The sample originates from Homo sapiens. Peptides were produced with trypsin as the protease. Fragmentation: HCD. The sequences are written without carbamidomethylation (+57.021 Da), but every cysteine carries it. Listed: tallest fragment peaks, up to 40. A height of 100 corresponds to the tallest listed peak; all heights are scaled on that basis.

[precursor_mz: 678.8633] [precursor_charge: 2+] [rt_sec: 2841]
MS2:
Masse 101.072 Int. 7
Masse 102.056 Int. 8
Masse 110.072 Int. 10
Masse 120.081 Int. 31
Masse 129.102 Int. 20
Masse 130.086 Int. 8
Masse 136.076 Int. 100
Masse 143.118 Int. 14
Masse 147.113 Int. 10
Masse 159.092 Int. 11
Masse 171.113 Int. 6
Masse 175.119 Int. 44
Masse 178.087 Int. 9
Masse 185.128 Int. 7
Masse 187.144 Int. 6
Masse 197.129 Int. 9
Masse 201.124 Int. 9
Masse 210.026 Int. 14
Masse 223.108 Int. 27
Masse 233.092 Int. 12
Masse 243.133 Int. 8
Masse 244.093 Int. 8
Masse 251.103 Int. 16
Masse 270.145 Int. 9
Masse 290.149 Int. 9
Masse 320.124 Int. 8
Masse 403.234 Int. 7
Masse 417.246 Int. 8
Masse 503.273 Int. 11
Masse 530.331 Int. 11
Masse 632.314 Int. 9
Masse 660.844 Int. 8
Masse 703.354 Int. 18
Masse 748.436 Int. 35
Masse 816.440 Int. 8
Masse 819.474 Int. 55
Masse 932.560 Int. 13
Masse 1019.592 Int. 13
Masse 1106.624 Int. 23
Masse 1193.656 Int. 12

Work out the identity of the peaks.
175.119: y1 +R | 417.246: y3 +IE | 530.331: y4 +I | 748.436: y6 +AF | 819.474: y7 +A | 932.560: y8 +L | 1019.592: y9 +S | 1106.624: y10 +S | 1193.656: y11 +S | 251.103: b2 +YS | 233.092: b2-H2O | 320.124: b3-H2O | 223.108: a2 | 185.128: int(LA) | 201.124: int(SL) | 243.133: int(IE) | 290.149: int(AAF) | 403.234: int(LAAF) | 102.056: immonium E | 120.081: immonium F | 136.076: immonium Y

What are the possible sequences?
YSSSLAAFIIER, almost certain, 99%

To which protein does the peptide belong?
Adenosine deaminase domain-containing protein 1 (ADAD1, Q96M93), residues 230 to 241.

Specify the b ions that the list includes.
b2.